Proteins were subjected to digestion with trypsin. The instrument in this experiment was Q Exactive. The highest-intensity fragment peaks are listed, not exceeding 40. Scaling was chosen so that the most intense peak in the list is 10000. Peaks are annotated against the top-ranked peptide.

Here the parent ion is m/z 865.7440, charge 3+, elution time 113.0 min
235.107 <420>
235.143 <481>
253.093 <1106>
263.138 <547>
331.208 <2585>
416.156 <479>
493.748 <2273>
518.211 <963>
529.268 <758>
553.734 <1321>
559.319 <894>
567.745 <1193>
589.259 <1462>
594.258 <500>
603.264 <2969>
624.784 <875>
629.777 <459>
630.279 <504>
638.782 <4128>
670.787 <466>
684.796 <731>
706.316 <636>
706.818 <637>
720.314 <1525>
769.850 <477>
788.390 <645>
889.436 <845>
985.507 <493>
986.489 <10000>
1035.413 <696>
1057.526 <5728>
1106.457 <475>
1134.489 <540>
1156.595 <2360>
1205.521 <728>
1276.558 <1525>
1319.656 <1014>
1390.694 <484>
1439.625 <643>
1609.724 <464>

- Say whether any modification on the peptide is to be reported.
  Yes, the peptide has deamidation on N21.

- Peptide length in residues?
  Residues: 24.

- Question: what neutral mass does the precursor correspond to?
  M = (m/z − 1.00728) × 3 = 2594.210 Da.

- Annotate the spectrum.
  331.208  y3
559.319  y5
788.390  y7
889.436  y8
986.489  y9
493.748  y9++
1057.526  y10
529.268  y10++
1156.595  y11
1319.656  y12
1390.694  y13
253.093  b2
416.156  b3
1035.413  b9
518.211  b9++
1134.489  b10
567.745  b10++
1205.521  b11
603.264  b11++
1276.558  b12
638.782  b12++
1439.625  b13
720.314  b13++
769.850  b14++
1609.724  b15
594.258  b11-H2O++
629.777  b12-H2O++
235.107  int AY
235.143  int YV-CO
263.138  int YV
630.279  b12-H2O++ iso1

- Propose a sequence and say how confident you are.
  DHYKDFGGDVAAYVAPTNDLN(+0.98)GVR
Certainty: near certain, 98%
Next best: -

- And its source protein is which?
  Clustered mitochondria protein homolog (CLUH, O75153, Homo sapiens), residues 434 to 457; the same sequence is also encoded elsewhere (other genes: 1).

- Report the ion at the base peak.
  The ion at m/z 986.489 is y9, corresponding to the last 9 residues (PTNDLNGVR), charge 1+.

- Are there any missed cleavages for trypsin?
  The missed-cleavage count is 1, with no cut after K4.